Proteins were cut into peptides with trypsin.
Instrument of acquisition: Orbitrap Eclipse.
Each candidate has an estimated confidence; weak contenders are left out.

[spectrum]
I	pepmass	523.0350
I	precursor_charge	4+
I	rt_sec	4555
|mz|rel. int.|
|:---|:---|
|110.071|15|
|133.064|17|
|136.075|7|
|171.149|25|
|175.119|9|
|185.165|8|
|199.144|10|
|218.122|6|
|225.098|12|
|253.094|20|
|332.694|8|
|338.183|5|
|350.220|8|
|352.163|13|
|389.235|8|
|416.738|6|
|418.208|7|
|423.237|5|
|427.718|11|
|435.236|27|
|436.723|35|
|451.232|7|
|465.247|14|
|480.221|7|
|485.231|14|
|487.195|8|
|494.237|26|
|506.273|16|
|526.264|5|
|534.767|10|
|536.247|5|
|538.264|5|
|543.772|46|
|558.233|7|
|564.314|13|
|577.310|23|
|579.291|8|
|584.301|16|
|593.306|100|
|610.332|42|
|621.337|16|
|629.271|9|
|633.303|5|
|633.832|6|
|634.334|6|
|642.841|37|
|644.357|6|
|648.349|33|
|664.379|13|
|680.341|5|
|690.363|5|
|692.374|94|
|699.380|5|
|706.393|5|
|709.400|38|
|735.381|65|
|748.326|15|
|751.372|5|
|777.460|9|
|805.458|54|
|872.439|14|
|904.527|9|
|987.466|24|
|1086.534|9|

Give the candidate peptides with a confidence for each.
1. LVHDVGALVVVDHSAAAPYR (prob. 0.99)

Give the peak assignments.
| m/z | ion |
|---|---|
| 175.119 | y(1) +R |
| 338.183 | y(2) +Y |
| 435.236 | y(3) +P |
| 218.122 | y(3)++ |
| 506.273 | y(4) +A |
| 577.310 | y(5) +A |
| 648.349 | y(6) +A |
| 735.381 | y(7) +S |
| 872.439 | y(8) +H |
| 436.723 | y(8)++ |
| 987.466 | y(9) +D |
| 494.237 | y(9)++ |
| 1086.534 | y(10) +V |
| 543.772 | y(10)++ |
| 593.306 | y(11)++ +V |
| 642.841 | y(12)++ +V |
| 699.380 | y(13)++ +L |
| 350.220 | b(3) +LVH |
| 465.247 | b(4) +D |
| 564.314 | b(5) +V |
| 621.337 | b(6) +G |
| 692.374 | b(7) +A |
| 805.458 | b(8) +L |
| 904.527 | b(9) +V |
| 418.208 | y(3)-NH3 |
| 427.718 | y(8)-H2O++ |
| 485.231 | y(9)-H2O++ |
| 534.767 | y(10)-H2O++ |
| 584.301 | y(11)-H2O++ |
| 633.832 | y(12)-H2O++ |
| 185.165 | a(2) |
| 664.379 | a(7) |
| 777.460 | a(8) |
| 171.149 | internal-VV-CO |
| 199.144 | internal-VV |
| 225.098 | internal-HS |
| 253.094 | internal-HD |
| 352.163 | internal-VHD |
| 451.232 | internal-VHDV |
| 110.071 | immonium H |
| 136.075 | immonium Y |
| 634.334 | y(12)-H2O++ isotope |
Probably co-isolated: GRIPADVIDAYHAAT [z=3] - b(6) 610.332, y(6) 633.303, b(7) 709.400, y(7) 748.326